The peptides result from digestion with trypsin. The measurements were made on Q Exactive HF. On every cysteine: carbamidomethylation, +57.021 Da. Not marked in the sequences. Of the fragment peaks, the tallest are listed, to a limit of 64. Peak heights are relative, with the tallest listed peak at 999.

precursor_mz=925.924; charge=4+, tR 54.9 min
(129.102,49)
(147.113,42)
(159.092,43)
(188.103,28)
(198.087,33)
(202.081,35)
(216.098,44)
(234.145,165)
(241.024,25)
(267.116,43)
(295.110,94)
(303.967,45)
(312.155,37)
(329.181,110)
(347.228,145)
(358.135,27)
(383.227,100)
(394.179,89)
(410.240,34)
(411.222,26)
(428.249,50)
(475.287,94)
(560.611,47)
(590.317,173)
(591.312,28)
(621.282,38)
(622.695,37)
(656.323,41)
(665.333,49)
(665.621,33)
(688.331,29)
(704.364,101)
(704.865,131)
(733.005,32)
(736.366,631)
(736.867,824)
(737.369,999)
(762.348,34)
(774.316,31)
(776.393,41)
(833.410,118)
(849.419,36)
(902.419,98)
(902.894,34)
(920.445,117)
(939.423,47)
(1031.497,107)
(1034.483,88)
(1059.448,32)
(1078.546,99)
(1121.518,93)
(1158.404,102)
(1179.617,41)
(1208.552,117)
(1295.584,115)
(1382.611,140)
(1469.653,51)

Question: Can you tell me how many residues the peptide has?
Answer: Its length is 36 residues.

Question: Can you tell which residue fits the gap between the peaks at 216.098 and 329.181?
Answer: Observed 113.083, residue mass 113.084, matched to leucine or isoleucine (L/I).

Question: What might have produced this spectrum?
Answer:
  QSLVPAHPM[+15.9949]APPSPSTTSSNNNSSSSSNSGWDQLSK | 99%

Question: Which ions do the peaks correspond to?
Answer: y1-H2O+ = 129.102, y1+ = 147.113, imm W = 159.092, a2+ = 188.103, b2-H2O+ = 198.087, b2+ = 216.098, y2+ = 234.145, b3-NH3+ = 312.155, b3+ = 329.181, y3+ = 347.228, b4-H2O+ = 410.240, b4-NH3+ = 411.222, b4+ = 428.249, y4+ = 475.287, y5+ = 590.317, internal-PAHPM[+15.9949]A = 621.282, b13-H2O++ = 656.323, b13++ = 665.333, y6+ = 776.393, y7+ = 833.410, b17-H2O++ = 849.419, y8+ = 920.445, b10-NH3+ = 1031.497, y9+ = 1034.483, y10+ = 1121.518, y11+ = 1208.552, y12+ = 1295.584, y13+ = 1382.611, y14+ = 1469.653

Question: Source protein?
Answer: RNA-binding motif, single-stranded-interacting protein 1 (Rbms1, Q91W59), residues 26 to 61.